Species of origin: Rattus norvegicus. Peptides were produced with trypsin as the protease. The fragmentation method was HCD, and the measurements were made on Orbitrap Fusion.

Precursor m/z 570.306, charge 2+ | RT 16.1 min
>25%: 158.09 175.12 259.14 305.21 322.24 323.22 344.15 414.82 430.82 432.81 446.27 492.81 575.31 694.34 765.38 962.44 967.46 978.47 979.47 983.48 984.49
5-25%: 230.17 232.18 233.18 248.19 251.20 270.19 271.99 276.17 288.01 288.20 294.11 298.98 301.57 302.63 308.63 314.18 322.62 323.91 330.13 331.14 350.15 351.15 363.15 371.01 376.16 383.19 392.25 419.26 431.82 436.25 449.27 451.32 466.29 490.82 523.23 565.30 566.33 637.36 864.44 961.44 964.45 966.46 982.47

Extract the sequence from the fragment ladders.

A precursor at m/z 570.306 with charge 2+ means a neutral mass of 1138.597 Da.

y series read C-terminus first; origin at water plus a proton (19.018):
y1 175.12: +156.10 = R
y2 276.17: +101.05 = T
y4 446.27: +170.10 = possibly A + V, or G + L/I
y5 575.31: +129.04 = E
Beyond the last y ion, up to the whole peptide (MH+): 564.29 = possibly E + M, after taking off the terminal +304.21

b ions: N-terminus first, starting mass one proton (1.007):
b1 436.25: +435.24 = M with the terminal +304.21
b2 565.30: +129.05 = E
b3 694.34: +129.04 = E
b4 765.38: +71.04 = A
b5 864.44: +99.06 = V
From the last b ion to the whole peptide (MH+ - H2O): 257.15 = possibly R + T

Assigned peptide (tmtpro)-MEEAVTR, theoretical mass 1138.598 Da.

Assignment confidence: 95%
Interpreted peaks: 158.09 y1-17, 175.12 y1, 259.14 y2-17, 276.17 y2, 305.21 intact tag, 330.13 int(EEA), 436.25 b1, 446.27 y4, 565.30 b2, 575.31 y5, 694.34 b3, 765.38 b4, 864.44 b5